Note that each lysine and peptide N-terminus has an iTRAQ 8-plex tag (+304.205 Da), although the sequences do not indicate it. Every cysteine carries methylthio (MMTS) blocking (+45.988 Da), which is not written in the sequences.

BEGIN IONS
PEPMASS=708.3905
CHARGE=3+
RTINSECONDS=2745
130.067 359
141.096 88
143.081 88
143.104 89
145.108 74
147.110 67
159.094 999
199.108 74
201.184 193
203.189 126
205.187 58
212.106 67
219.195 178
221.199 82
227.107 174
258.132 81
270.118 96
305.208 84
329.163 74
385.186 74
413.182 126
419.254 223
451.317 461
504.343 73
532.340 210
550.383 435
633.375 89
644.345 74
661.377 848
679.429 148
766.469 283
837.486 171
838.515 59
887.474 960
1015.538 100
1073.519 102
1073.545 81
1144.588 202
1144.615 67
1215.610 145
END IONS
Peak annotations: 143.081: int AA, 159.094: imm W, 413.182: int PEW, 419.254: b1, 451.317: y1, 504.343: a2, 532.340: b2, 550.383: y2, 633.375: a3, 644.345: b3-NH3, 661.377: b3, 679.429: y3, 766.469: y4, 837.486: y5, 887.474: b5, 1073.545: b6, 1144.588: b7, 1215.610: b8
Putative peptide: NLEPEWAAAASEVK [very strong, 99%]
PTMs: only the fixed ones | Molecular formula: C81[13C]14H151N23[15N]2O29 | Mass error: -1.1 ppm | Share of listed intensity explained: 70% | Cleavages seen: 12 of 13 | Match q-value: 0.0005 | Protein match: Protein disulfide-isomerase A6 (PDIA6, Q15084) | Location: 195-208 | Neutral mass: 2122.150 Da | Order not fixed by the main ion series: P4-E5

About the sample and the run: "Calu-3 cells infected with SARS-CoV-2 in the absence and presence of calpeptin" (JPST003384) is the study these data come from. Taxon: Homo sapiens. The study examines how the proteome of the human lung adenocarcinoma cell line Calu-3 changes on SARS-CoV-2 infection. Infection was done with and without calpeptin, a cysteine protease inhibitor that acts on the viral protease Mpro and on host cathepsin L and calpain. Each sample was fractionated, apparently by cation exchange, and the fractions were analysed by LC-MS/MS. Sample conditions: strain: Calu-3; material: cells. Cleaved with trypsin. What were the spectra measured on? TripleTOF 5600.